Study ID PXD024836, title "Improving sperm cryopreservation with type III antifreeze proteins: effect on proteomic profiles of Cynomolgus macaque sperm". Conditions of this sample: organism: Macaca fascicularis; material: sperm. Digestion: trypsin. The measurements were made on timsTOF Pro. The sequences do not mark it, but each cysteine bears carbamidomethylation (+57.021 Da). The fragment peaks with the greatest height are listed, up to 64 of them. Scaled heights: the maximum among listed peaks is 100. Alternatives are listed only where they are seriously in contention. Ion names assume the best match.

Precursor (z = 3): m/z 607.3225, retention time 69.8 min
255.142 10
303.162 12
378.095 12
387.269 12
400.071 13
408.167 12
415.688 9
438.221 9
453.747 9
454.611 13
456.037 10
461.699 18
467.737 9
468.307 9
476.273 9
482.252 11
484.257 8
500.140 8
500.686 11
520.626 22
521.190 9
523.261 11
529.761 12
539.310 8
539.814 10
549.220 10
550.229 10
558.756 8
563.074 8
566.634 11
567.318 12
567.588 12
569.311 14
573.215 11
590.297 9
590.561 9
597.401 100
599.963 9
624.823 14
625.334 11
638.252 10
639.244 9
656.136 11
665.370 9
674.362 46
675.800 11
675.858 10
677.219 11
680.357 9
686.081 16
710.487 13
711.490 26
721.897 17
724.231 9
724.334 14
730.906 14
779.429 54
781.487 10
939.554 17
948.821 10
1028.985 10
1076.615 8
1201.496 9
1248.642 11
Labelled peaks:
597.401	y5
779.429	y14++
674.362	y12++
939.554	y8
721.897	y13-H2O++
730.906	y13++
624.823	y11++
710.487	y6
567.318	y10++
387.269	y3
1248.642	y11
482.252	internal-PLVDG
665.370	y12-H2O++
1076.615	y9
Top candidate: DFPLVDGHNDLPLVLR, probability 99%
Modifications: none; Error: -9.4 ppm; Matched intensity: 38%; Cleavages seen: 10 of 15; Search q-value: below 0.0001; Order not fixed by the main ion series: D1-F2, N9-D10, P12-L13, V14-R16